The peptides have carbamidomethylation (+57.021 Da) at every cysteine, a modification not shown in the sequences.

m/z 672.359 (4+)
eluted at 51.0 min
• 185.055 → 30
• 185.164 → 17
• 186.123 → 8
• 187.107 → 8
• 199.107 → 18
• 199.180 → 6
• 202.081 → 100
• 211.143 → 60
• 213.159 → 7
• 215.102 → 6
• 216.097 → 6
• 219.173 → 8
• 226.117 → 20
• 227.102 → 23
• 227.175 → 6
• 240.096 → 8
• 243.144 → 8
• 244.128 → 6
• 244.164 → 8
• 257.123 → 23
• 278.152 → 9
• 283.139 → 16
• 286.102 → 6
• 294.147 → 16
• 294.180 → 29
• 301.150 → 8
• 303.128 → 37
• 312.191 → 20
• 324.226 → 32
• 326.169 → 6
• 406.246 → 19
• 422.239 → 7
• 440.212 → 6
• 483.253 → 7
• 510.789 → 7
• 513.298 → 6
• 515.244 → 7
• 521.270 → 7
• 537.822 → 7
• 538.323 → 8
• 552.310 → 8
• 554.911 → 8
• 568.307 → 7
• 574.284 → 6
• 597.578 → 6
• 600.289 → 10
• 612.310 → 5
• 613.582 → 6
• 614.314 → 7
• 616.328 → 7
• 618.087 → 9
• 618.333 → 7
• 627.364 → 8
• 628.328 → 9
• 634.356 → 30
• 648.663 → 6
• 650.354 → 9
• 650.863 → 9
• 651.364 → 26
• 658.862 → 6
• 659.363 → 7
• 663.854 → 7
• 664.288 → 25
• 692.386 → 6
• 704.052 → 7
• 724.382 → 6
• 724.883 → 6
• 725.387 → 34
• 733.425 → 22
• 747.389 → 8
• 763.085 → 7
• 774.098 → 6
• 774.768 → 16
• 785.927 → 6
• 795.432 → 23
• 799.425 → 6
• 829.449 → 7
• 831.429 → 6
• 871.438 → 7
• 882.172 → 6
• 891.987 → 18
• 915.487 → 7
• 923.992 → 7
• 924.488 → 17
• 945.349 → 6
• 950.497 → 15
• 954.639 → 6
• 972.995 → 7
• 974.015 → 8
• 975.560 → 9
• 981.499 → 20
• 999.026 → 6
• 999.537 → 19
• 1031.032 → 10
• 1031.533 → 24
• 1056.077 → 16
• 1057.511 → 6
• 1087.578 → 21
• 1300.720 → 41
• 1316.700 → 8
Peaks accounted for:
278.152  y2
406.246  y3
521.270  y4
634.356  y5
733.425  y6
975.560  y8
537.822  y9++
1300.720  y11
650.863  y11++
724.382  y12++
483.253  y12+++
831.429  y14++
923.992  y16++
616.328  y16+++
981.499  y17++
1031.032  y18++
1087.578  y19++
725.387  y19+++
763.085  y20+++
795.432  y21+++
202.081  b2
303.128  b3
692.386  y12-CH4SO++
799.425  y14-CH4SO++
891.987  y16-CH4SO++
972.995  y17-NH3++
185.055  b2-NH3
286.102  b3-NH3
294.180  TPI-H2O internal
301.150  DGK internal
312.191  TPI internal
324.226  PIL internal
326.169  PEV internal
440.212  PEVN internal
538.323  PILVD internal
568.307  PEVNK internal
724.883  y12++ isotope
1031.533  y18++ isotope
Putative peptide: SNTPILVDGKDVM[Oxidation]PEVNKVLDKMK (near certain)
Modified residues: oxidation on M13
Calculated mass: 2685.4081 Da
Intensity explained: 50%
Bond coverage: 17 of 23
Protein: Glucose-6-phosphate isomerase (GPI, P06744)
Protein's organism: Homo sapiens

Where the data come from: The sample analysed here came from Homo sapiens. Conditions of this sample: strain: MDA-MB-231; material: conditioned medium (secretome); method: SILAC, Q Exactive. The protease here was trypsin. Fragmented by HCD.